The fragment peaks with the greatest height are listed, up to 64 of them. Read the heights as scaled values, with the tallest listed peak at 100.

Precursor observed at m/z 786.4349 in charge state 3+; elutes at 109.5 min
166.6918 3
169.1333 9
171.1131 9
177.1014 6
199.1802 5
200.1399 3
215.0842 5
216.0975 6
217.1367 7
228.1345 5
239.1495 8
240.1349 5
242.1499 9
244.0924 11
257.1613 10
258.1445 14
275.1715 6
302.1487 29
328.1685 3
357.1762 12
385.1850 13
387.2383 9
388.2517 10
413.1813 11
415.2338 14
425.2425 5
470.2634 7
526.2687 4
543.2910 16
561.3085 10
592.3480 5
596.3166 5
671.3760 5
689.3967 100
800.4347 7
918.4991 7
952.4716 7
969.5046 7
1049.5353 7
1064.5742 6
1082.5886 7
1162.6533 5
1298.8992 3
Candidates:
- GLSQNILNELIIMTQPGFLQK: secure
Precursor error: +0.2 ppm
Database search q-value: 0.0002
Protein's organism: Priestia megaterium
Measured neutral mass: 2356.283 Da
Order taken from the database: G1-L2, Q4-E9, T14-Q15, G17-F18, Q20-K21
What each peak is: 275.1715 (y2) | 388.2517 (y3) | 592.3480 (y5) | 689.3967 (y6) | 918.4991 (y8) | 1049.5353 (y9) | 171.1131 (b2) | 258.1445 (b3) | 969.5046 (b9) | 1082.5886 (b10) | 257.1613 (y2-H2O) | 800.4347 (y7-NH3) | 240.1349 (b3-H2O) | 952.4716 (b9-NH3) | 1064.5742 (b10-H2O) | 200.1399 (internal NI-CO) | 216.0975 (internal SQ) | 228.1345 (internal NI) | 242.1499 (internal LQ) | 244.0924 (internal NE) | 302.1487 (internal PGF) | 357.1762 (internal LNE) | 415.2338 (internal PGFL) | 470.2634 (internal ILNE) | 543.2910 (internal PGFLQ)

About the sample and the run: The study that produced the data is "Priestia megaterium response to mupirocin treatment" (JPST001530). The sample was sourced from Priestia megaterium NBRC 15308 = ATCC 14581. Experimental condition: strain: NBRC 15308 (ATCC 14581). Proteins were cut into peptides with trypsin. Acquisition instrument: Q Exactive.